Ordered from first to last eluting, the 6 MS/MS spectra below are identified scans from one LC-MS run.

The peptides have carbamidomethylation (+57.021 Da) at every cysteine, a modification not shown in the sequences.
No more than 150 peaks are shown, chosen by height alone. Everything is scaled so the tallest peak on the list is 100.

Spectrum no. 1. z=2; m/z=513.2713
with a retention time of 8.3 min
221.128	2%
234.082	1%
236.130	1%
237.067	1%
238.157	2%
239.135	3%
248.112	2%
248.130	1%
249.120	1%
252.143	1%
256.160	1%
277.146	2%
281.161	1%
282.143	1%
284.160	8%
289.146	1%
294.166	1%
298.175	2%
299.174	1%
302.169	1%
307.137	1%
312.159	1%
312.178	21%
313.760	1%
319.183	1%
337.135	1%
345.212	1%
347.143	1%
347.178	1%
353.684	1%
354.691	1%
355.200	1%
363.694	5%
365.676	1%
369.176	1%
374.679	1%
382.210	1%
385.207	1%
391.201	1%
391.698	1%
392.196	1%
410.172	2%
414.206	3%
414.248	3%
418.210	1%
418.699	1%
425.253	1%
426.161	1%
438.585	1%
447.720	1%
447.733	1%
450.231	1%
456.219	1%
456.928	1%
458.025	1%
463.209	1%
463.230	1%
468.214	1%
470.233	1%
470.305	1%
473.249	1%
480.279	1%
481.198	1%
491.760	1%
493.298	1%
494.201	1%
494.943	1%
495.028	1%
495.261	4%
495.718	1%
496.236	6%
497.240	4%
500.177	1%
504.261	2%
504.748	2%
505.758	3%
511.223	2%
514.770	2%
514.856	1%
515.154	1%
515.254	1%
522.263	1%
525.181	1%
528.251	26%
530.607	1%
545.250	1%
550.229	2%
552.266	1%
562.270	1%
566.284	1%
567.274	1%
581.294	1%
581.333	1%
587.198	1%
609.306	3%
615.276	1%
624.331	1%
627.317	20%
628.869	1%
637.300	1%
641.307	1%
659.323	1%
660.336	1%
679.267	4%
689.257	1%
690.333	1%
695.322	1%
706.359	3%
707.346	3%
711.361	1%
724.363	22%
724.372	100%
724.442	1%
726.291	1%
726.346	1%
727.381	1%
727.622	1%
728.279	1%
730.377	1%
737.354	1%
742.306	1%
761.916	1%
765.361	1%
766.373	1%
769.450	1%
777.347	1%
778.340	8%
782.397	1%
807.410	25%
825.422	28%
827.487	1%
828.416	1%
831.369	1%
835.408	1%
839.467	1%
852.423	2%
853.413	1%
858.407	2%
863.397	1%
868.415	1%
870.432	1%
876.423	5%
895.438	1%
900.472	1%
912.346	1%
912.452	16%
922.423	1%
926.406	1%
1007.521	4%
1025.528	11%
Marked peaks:
312.178: y2 +HR
528.251: y4 +TD
627.317: y5 +V
724.372: y6 +P
825.422: y7 +T
912.452: y8 +S
302.169: b3 +IST
294.166: y2-H2O
410.172: y3-NH3
511.223: y4-NH3
609.306: y5-H2O
706.359: y6-H2O
707.346: y6-NH3
353.684: y6-H2O 2+
807.410: y7-H2O
447.720: y8-H2O 2+
284.160: b3-H2O
480.279: b5-H2O
581.333: b6-H2O
504.261: precursor-H2O 2+
298.175: internal-TPV
385.207: internal-STPV
Ranking:
1) ISTPVTDHR (confidence 99%)
PTMs: none
Theoretical neutral mass: 1024.5302 Da
Intensity explained: 59%
Observed mass: 1024.528 Da
Stretches of unproven order: T6-D7, H8-R9

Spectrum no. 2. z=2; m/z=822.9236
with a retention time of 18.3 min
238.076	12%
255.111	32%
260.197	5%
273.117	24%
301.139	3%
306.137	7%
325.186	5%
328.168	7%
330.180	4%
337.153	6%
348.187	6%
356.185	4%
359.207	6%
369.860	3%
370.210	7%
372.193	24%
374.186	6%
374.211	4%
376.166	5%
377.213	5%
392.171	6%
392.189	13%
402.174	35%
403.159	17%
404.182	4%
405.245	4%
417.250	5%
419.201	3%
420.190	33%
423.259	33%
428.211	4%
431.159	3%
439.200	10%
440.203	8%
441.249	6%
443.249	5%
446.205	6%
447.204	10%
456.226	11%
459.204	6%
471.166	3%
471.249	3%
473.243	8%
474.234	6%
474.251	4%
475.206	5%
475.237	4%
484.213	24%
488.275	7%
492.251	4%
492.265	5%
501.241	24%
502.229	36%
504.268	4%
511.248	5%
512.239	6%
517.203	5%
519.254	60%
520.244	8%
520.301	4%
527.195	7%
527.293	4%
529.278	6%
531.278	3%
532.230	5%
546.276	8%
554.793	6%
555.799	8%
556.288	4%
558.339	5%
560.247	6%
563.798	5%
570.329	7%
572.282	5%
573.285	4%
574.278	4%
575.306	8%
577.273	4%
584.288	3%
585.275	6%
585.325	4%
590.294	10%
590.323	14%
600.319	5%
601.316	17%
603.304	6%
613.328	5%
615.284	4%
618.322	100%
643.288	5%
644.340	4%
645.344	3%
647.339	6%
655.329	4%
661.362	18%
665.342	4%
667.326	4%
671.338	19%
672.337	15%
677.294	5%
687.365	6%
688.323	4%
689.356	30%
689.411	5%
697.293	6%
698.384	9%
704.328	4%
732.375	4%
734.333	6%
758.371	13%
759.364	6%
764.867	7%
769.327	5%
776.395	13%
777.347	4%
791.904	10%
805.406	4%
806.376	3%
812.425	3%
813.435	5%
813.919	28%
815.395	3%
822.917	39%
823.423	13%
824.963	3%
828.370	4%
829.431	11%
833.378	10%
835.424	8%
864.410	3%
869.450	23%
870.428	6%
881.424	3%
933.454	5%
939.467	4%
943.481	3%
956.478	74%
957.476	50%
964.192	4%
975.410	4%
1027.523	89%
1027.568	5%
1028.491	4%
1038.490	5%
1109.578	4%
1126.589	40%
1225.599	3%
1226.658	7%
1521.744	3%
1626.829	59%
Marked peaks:
260.197: y2 +IK
423.259: y3 +Y
570.329: y4 +F
698.384: y5 +Q
812.425: y6 +N
869.450: y7 +G
956.478: y8 +S
1027.523: y9 +A
1126.589: y10 +V
563.798: y10 2+
613.328: y11 2+ +V
273.117: b3 +NGT
420.190: b4 +F
519.254: b5 +V
618.322: b6 +V
689.356: b7 +A
776.395: b8 +S
939.467: y8-NH3
1109.578: y10-NH3
554.793: y10-H2O 2+
255.111: b3-H2O
402.174: b4-H2O
403.159: b4-NH3
501.241: b5-H2O
502.229: b5-NH3
600.319: b6-H2O
671.338: b7-H2O
758.371: b8-H2O
759.364: b8-NH3
815.395: b9-H2O
392.189: a4
661.362: a7
813.919: precursor-H2O 2+
822.917: precursor 2+
417.250: internal-FVVA
672.337: b7-H2O isotope
823.423: precursor 2+ isotope
957.476: y8 isotope
Ranking:
1) NGTFVVASGNQFYIK (confidence 99%)
PTMs: none
Theoretical neutral mass: 1643.8308 Da
Intensity explained: 57%
Observed mass: 1643.833 Da
Stretches of unproven order: N1-T3, I14-K15

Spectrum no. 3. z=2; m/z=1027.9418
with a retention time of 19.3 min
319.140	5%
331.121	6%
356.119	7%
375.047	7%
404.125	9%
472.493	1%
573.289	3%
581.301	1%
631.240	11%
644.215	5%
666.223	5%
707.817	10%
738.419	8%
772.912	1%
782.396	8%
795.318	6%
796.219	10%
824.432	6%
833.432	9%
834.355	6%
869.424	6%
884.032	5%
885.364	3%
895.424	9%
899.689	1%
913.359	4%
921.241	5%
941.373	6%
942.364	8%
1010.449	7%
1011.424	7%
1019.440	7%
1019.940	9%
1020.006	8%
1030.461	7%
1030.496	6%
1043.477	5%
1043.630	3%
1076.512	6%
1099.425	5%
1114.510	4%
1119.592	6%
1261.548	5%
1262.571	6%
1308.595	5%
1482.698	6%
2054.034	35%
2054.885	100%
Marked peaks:
782.396: y6
869.424: y7 +S
1043.477: y9 +SS
1114.510: y10 +A
331.121: b3 +DSQ
631.240: b6 +GNE
941.373: b8 +YF
1099.425: b10 +AS
1019.440: precursor-NH3 2+
2054.885: precursor
1019.940: precursor-NH3 2+ isotope
Ranking:
1) DSQGNEYFASSSSEFLMR (confidence 90%)
PTMs: none
Theoretical neutral mass: 2053.8687 Da
Intensity explained: 41%
Observed mass: 2053.869 Da
Stretches of unproven order: D1-Q3, G4-E6, Y7-F8, S13-R18

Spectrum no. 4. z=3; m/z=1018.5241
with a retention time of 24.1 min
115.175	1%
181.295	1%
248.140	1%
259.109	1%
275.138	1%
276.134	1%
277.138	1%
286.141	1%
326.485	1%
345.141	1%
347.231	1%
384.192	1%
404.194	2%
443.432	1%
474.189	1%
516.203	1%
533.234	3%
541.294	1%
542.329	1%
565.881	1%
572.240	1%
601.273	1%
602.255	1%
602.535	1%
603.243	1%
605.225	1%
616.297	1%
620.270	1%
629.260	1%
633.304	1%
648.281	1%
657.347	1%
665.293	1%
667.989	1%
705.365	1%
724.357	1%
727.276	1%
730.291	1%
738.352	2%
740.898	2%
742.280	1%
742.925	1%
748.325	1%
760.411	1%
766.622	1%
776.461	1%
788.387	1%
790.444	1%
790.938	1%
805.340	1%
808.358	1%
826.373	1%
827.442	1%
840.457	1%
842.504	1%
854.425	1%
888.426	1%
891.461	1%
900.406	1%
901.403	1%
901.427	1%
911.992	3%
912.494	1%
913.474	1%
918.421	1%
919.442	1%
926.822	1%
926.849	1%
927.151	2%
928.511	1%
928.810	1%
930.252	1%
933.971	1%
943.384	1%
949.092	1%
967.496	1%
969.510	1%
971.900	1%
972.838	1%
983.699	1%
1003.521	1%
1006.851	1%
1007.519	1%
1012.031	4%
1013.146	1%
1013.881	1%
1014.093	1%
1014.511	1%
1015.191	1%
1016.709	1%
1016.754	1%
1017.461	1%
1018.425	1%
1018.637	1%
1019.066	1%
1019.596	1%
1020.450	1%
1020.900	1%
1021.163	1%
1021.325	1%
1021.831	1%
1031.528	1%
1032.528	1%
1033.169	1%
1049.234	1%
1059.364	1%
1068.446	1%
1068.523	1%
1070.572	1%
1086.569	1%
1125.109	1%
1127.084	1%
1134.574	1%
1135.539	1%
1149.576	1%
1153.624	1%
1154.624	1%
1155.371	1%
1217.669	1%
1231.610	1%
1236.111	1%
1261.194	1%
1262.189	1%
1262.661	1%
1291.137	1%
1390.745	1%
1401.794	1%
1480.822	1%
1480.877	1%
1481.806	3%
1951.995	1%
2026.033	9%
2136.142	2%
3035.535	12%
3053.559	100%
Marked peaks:
347.231: y3 +SLK
840.457: y7
1480.822: y13
740.898: y13 2+
790.444: y14 2+ +V
911.992: y16 2+ +GW
1951.995: y17 +E
1012.031: y18 2+ +A
2136.142: y19 +I
1125.109: y20 2+ +L
1153.624: y21 2+ +G
1217.669: y22 2+ +Q
1261.194: y23 2+ +S
926.822: y25 3+ +QE
969.510: y26 3+ +Q
276.134: b2 +FQ
404.194: b3 +Q
533.234: b4 +E
620.270: b5 +S
748.325: b6 +Q
805.340: b7 +G
918.421: b8 +L
1031.528: b9 +I
1231.610: b11 +AE
967.496: y17-H2O 2+
1003.521: y18-NH3 2+
259.109: b2-NH3
516.203: b4-NH3
602.255: b5-H2O
603.243: b5-NH3
901.403: b8-NH3
248.140: a2
3053.559: precursor
790.938: y14 2+ isotope
912.494: y16 2+ isotope
927.151: y25 3+ isotope
Ranking:
1) FQQESQGLIAEGWVPSTELIHLQDSLK (confidence 90%)
PTMs: none
Theoretical neutral mass: 3052.5506 Da
Intensity explained: 68%
Observed mass: 3052.550 Da
Stretches of unproven order: G12-W13, P15-I20, H21-D24, S25-K27

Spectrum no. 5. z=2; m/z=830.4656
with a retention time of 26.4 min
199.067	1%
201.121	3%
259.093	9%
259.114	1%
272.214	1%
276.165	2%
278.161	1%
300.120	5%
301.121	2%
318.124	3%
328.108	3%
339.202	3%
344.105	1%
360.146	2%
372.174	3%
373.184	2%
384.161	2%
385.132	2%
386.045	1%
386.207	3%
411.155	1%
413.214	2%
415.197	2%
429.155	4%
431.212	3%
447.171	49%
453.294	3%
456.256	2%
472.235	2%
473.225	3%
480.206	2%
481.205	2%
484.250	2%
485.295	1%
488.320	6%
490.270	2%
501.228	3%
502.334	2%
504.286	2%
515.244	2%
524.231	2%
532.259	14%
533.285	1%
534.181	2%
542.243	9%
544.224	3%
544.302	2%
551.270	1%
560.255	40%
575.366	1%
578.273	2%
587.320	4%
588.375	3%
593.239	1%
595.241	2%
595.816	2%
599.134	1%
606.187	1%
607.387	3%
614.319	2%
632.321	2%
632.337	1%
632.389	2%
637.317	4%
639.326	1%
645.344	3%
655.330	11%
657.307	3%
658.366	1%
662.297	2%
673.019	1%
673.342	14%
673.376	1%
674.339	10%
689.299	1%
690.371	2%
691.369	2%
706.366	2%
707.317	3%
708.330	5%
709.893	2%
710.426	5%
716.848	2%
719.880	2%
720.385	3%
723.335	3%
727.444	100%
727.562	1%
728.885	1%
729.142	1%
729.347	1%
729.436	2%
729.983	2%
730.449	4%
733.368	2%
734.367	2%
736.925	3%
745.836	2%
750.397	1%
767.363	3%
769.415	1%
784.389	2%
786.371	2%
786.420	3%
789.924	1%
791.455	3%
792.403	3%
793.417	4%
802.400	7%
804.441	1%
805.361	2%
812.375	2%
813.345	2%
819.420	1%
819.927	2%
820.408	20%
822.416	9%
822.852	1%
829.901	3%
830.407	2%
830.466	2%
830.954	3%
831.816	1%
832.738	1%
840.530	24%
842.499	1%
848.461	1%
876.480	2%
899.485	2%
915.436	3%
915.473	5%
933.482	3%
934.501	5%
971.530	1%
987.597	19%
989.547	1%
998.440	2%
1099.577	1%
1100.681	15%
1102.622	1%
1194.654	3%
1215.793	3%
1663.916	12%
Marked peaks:
276.165: y2 +TR
502.334: y4 +LL
727.444: y6 +PQ
840.530: y7 +I
987.597: y8 +F
1100.681: y9 +L
607.387: y10 2+ +I
447.171: b4
560.255: b5 +I
673.342: b6 +L
820.408: b7 +F
933.482: b8 +I
485.295: y8-H2O 2+
300.120: b3-H2O
542.243: b5-H2O
655.330: b6-H2O
802.400: b7-H2O
915.473: b8-H2O
532.259: a5
645.344: a6
830.466: precursor 2+
259.093: internal-EE
339.202: internal-IPQ
372.174: internal-EEI
473.225: internal-TEEI
301.121: b3-H2O isotope
674.339: b6 isotope
Ranking:
1) STEEILFIPQLLTR (confidence 99%)
PTMs: none
Theoretical neutral mass: 1658.9243 Da
Intensity explained: 60%
Observed mass: 1658.917 Da
Stretches of unproven order: S1-E4, P9-Q10, T13-R14

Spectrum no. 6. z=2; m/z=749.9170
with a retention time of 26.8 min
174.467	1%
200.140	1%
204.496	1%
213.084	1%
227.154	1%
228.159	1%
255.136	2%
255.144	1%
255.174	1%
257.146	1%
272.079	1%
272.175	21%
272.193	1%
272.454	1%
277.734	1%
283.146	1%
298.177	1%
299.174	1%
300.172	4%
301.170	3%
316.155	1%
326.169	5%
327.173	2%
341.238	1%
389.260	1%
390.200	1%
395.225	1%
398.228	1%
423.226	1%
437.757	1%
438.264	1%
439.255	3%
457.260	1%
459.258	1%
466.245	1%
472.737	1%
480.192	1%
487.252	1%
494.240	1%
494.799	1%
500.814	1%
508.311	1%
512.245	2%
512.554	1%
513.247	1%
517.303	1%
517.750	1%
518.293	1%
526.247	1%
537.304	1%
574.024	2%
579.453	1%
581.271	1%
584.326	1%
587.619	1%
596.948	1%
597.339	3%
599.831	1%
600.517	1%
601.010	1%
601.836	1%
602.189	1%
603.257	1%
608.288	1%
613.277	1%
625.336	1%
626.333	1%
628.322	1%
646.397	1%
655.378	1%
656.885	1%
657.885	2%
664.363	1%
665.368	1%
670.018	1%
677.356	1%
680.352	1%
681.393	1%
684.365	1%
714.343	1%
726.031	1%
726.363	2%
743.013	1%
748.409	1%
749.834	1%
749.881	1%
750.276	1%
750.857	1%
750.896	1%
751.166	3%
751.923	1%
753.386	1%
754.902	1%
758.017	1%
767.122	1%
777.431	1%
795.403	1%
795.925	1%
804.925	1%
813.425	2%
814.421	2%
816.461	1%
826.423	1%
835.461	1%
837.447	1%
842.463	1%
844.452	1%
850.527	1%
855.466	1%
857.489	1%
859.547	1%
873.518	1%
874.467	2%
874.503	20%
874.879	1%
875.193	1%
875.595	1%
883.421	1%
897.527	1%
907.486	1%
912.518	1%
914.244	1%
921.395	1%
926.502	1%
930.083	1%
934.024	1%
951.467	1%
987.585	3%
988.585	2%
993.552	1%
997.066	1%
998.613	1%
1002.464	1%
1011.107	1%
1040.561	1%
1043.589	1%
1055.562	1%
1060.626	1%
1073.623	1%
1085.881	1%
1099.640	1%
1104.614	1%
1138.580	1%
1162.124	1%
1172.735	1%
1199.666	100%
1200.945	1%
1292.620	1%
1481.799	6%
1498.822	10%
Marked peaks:
517.303: y4
664.363: y5 +F
874.503: y7 +PL
437.757: y7 2+
987.585: y8 +I
1199.666: y10 +PD
656.885: y11 2+ +L
300.172: b2 +WL
512.245: b4 +PD
625.336: b5 +I
835.461: b7 +PL
857.489: y7-NH3
494.240: b4-H2O
272.175: a2
597.339: a5
1498.822: precursor
326.169: internal-LPD
390.200: internal-LFE
423.226: internal-PDIP
439.255: internal-LPDI
487.252: internal-PLFE
327.173: internal-LPD isotope
988.585: y8 isotope
Ranking:
1) WLPDIPLFELQK (confidence 90%)
PTMs: none
Theoretical neutral mass: 1497.8232 Da
Intensity explained: 62%
Observed mass: 1497.819 Da
Stretches of unproven order: P3-D4, P6-L7, E9-K12

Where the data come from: Sample origin: Saccharomyces cerevisiae. Experimental condition: strain: BY4741; material: isolated vacuoles; genotype: vps35 deletion; time: stationary phase. Protein digestion was performed with trypsin. The spectra were recorded on timsTOF Pro.